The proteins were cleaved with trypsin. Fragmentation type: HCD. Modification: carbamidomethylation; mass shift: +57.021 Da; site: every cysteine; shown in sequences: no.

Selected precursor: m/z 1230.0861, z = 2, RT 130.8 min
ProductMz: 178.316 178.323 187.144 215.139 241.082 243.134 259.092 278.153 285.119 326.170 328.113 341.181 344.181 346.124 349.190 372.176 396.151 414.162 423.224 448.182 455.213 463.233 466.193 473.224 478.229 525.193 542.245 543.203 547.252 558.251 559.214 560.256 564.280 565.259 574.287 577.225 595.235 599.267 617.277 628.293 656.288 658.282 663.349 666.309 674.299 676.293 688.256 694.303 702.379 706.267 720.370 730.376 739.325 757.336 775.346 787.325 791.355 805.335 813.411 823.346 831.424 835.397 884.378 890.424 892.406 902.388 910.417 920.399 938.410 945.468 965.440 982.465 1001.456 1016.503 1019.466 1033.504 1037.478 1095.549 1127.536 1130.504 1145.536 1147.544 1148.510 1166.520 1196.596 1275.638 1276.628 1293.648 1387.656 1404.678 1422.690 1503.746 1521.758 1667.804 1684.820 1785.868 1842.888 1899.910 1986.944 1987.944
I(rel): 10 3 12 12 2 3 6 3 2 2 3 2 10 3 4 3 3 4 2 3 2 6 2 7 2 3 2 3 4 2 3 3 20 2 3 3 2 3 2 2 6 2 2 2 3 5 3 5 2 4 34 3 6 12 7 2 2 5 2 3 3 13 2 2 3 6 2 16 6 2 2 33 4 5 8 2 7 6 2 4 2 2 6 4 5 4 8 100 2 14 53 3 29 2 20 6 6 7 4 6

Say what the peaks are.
{"187.144": "a(2)", "215.139": "b(2)", "241.082": "internal-EE-18", "243.134": "internal-LE", "259.092": "internal-EE", "278.153": "y(2)", "326.170": "b(3)-18", "328.113": "internal-EES-18", "344.181": "b(3)", "346.124": "internal-EES", "349.190": "y(3)", "372.176": "internal-LEE", "455.213": "b(4)-18", "463.233": "y(4)", "473.224": "b(4)", "542.245": "b(5)-18", "547.252": "y(5)-17", "560.256": "b(5)", "564.280": "y(5)", "574.287": "internal-PTIFD", "599.267": "b(6)-18", "617.277": "b(6)", "656.288": "b(7)-18", "663.349": "y(6)", "674.299": "b(7)", "720.370": "y(7)", "757.336": "b(8)-18", "775.346": "b(8)", "835.397": "y(8)", "910.417": "a(9)", "920.399": "b(9)-18", "938.410": "b(9)", "965.440": "y(9)-17", "982.465": "y(9)", "1019.466": "b(10)-18", "1037.478": "b(10)", "1095.549": "y(10)", "1148.510": "b(11)-18", "1166.520": "b(11)", "1196.596": "y(11)", "1275.638": "y(12)-18", "1276.628": "y(12)-17", "1293.648": "y(12)", "1404.678": "y(13)-18", "1422.690": "y(13)", "1503.746": "y(14)-18", "1521.758": "y(14)", "1667.804": "y(15)-17", "1684.820": "y(15)", "1785.868": "y(16)", "1842.888": "y(17)", "1899.910": "y(18)", "1986.944": "y(19)", "1987.944": "y(19) isotope"}

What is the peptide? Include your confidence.
1. TLEESGGTYVEPTIFDGVTNAMK, 99%

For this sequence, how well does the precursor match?
The calculated m/z is 1230.0860, so the error is +0.1 ppm.